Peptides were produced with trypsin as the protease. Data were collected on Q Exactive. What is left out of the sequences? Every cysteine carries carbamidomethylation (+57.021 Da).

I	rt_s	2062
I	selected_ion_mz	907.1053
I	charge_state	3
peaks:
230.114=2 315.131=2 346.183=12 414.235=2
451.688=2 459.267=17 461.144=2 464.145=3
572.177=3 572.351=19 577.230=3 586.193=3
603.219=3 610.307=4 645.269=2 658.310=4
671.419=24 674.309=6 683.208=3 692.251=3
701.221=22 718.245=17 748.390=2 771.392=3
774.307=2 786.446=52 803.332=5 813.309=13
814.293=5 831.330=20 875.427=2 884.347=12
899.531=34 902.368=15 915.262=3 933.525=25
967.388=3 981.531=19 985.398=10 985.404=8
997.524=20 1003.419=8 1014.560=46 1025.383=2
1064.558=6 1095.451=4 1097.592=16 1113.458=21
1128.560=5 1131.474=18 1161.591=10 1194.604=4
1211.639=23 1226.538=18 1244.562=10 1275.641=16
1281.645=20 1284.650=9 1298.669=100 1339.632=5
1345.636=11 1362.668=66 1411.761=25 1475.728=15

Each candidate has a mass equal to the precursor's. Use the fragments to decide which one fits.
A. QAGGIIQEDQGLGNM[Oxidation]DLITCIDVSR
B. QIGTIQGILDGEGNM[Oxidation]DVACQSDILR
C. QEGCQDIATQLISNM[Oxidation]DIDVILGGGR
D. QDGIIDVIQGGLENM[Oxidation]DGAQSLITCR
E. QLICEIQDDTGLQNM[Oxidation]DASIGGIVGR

Select C (QEGCQDIATQLISNM[Oxidation]DIDVILGGGR). Ion matches (b and y): 0 for A, 0 for B, 18 for C, 0 for D and 1 for E.

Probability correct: 0.99
Peak labels:
230.11: a2
315.13: b3
346.18: y4
414.24: IATQ internal
459.27: y5
461.14: GCQD internal
464.15: SNM[Oxidation]D internal
572.35: y6
586.19: b5-NH3
603.22: b5
671.42: y7
701.22: b6-NH3
718.25: b6
786.45: y8
803.33: a7
831.33: b7
899.53: y9
902.37: b8
985.40: b9-H2O
997.52: y10-NH3
1003.42: b9
1014.56: y10
1097.59: y11-CH4SO
1113.46: b10-H2O
1131.47: b10
1161.59: y11
1211.64: y12-CH4SO
1226.54: b11-H2O
1244.56: b11
1275.64: y12
1298.67: y13-CH4SO
1339.63: b12-H2O
1345.64: y13-NH3
1362.67: y13
1411.76: y14-CH4SO